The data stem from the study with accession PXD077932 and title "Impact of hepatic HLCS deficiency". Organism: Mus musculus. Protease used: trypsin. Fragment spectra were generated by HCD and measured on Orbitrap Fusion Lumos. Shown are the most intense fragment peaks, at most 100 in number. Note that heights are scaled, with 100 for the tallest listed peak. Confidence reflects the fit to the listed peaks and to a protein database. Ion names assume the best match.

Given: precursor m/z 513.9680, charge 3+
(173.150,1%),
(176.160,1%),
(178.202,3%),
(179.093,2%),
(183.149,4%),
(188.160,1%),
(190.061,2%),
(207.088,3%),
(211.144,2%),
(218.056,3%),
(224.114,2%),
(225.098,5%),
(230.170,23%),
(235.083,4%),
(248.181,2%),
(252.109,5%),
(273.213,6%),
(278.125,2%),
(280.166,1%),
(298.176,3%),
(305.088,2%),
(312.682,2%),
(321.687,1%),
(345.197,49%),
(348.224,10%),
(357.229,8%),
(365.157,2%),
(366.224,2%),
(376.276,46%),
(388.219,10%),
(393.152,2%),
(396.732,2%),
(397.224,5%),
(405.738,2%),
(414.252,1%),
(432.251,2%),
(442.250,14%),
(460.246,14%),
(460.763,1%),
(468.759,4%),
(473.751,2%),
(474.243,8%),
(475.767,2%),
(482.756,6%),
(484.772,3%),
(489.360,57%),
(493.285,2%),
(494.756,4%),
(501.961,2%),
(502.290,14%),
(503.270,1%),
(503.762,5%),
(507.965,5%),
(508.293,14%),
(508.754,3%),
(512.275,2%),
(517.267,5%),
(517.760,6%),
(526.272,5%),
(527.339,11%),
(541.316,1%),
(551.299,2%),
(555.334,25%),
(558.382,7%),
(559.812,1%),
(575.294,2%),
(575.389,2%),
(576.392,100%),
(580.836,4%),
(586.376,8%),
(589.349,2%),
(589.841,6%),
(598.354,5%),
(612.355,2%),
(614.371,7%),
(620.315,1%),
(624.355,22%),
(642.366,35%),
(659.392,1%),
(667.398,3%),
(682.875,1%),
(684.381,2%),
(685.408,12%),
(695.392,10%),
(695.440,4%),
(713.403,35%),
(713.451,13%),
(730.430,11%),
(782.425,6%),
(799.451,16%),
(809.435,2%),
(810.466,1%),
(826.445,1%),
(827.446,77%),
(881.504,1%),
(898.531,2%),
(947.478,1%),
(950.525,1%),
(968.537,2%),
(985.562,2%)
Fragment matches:
376.276 → y1
489.360 → y2
576.392 → y3
713.451 → y4
357.229 → y4++
414.252 → y5++
898.531 → y6
985.562 → y7
493.285 → y7++
598.354 → y9++
345.197 → b1
442.250 → b2
555.334 → b3
642.366 → b4
713.403 → b5
827.446 → b6
482.756 → b7++
526.272 → b8++
558.382 → y3-H2O
695.440 → y4-H2O
348.224 → y4-H2O++
810.466 → y5-NH3
405.738 → y5-NH3++
881.504 → y6-NH3
968.537 → y7-NH3
484.772 → y7-NH3++
541.316 → y8-NH3++
589.349 → y9-H2O++
589.841 → y9-NH3++
624.355 → b4-H2O
695.392 → b5-H2O
809.435 → b6-H2O
947.478 → b7-NH3
473.751 → b7-H2O++
474.243 → b7-NH3++
517.267 → b8-H2O++
517.760 → b8-NH3++
527.339 → a3
614.371 → a4
685.408 → a5
799.451 → a6
507.965 → prec-H2O+++
508.293 → prec-NH3+++
183.149 → int PL-CO
207.088 → int HS-H2O
211.144 → int PL
224.114 → int NH-CO
225.098 → int HS
252.109 → int NH
280.166 → int PLS-H2O
298.176 → int PLS
620.315 → int PLSANH
230.170 → intact tag
Best match: [TMT6plex]-DPLSANHSLK[TMT6plex] (confidence 99%)
PTMs: a TMT 6/10/11-plex tag on the N-terminus and a TMT 6/10/11-plex tag on K10 | Formula: C62[13C]8H116N16[15N]2O20 | Monoisotopic mass: 1538.8822 Da | Mass error: -0.0 ppm | Intensity explained: 82% | Cleavages seen: 9 of 9 | From protein: Serine/threonine-protein kinase PAK 2 (Pak2, Q8CIN4) | Position in protein: 29-38 | Taxon: Mus musculus | Measured neutral mass: 1538.882 Da | Residues the ladder does not order: none